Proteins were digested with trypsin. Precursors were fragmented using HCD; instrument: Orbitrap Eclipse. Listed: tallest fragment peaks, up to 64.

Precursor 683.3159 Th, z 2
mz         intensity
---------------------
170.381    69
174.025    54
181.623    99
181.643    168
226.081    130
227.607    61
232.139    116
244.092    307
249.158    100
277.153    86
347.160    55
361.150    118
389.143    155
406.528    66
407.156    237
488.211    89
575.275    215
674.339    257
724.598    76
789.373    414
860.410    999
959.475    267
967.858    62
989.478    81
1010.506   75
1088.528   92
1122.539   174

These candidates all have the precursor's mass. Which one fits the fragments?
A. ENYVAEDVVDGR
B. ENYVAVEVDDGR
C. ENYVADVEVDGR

(C)

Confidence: 99%
Fragment ions: 860.41 y8 | 789.37 y7 | 244.09 b2 | 959.48 y9 | 674.34 y6 | 407.16 b3 | 575.28 y5 | 1122.54 y10 | 389.14 b3-H2O | 226.08 b2-H2O | 232.14 y2 | 488.21 b4-H2O